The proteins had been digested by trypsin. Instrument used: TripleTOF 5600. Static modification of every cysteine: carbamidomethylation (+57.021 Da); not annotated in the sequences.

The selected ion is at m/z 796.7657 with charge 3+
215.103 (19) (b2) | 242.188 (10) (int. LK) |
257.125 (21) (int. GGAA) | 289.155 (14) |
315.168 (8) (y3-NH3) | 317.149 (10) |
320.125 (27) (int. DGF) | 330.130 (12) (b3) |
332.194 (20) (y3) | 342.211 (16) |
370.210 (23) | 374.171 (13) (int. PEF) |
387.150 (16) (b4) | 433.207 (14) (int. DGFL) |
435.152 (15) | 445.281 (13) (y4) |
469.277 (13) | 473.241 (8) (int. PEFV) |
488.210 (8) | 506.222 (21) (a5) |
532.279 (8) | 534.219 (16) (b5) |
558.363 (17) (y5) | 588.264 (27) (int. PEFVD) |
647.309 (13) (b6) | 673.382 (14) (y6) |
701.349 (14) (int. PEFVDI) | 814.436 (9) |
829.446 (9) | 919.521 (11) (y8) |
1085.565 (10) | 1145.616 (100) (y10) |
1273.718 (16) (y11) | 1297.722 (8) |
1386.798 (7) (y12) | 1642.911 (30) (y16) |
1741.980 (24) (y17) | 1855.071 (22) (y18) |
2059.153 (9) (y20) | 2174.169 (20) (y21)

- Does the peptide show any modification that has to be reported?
  No, none.

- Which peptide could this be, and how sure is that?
  DVDGFLVGGAALKPEFVDIINAK
Est. probability: 0.99
Close rivals: none close

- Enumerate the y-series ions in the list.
  y3, y4, y5, y6, y8, y10, y11, y12, y16, y17, y18, y20 and y21.

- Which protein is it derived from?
  Triosephosphate isomerase (LOC110489325, A0A060VUA9), residues 224 to 246 (shared; other genes: 2).

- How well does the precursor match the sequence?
  Expected m/z 796.7652; deviation +0.7 ppm.